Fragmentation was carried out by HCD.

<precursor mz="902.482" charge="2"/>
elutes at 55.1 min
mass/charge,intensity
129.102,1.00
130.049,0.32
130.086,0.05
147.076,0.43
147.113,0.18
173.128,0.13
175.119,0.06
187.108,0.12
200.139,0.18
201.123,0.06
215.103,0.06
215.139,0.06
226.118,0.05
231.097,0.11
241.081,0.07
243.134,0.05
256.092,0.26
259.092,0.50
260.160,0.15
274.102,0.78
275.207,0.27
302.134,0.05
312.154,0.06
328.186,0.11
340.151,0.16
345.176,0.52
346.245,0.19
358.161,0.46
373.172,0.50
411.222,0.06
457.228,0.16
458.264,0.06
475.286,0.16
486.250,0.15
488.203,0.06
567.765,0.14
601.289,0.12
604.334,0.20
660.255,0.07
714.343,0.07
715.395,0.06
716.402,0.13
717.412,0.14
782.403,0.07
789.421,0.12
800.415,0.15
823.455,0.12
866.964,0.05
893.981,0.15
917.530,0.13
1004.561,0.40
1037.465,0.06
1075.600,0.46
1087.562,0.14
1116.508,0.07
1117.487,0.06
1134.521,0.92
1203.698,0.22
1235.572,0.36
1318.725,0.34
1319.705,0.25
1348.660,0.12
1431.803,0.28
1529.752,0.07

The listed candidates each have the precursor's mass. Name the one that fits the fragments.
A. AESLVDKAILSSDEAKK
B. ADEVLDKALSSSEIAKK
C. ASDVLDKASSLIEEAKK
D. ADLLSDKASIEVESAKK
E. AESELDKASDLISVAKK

C

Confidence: very high, 99%
Peak annotations: y1-H2O at 129.102 | y1-NH3 at 130.086 | y1 at 147.113 | int. SL-CO at 173.128 | int. DV-CO at 187.108 | int. KA at 200.139 | int. SL at 201.123 | int. DV at 215.103 | int. IE-CO at 215.139 | int. EE-CO at 231.097 | int. EE-H2O at 241.081 | int. IE at 243.134 | b3-H2O at 256.092 | int. EE at 259.092 | b3 at 274.102 | y2 at 275.207 | int. SDV at 302.134 | int. DVL at 328.186 | a4 at 345.176 | y3 at 346.245 | b4 at 373.172 | y4-NH3 at 458.264 | y4 at 475.286 | b5 at 486.250 | b6 at 601.289 | y5 at 604.334 | y13^2+ at 716.402 | y6 at 717.412 | b8-H2O at 782.403 | b8 at 800.415 | y15^2+ at 823.455 | y16^2+ at 866.964 | p-NH3^2+ at 893.981 | y8 at 917.530 | y9 at 1004.561 | y10 at 1075.600 | b11 at 1087.562 | y11 at 1203.698 | y12 at 1318.725 | y13 at 1431.803 | b15 at 1529.752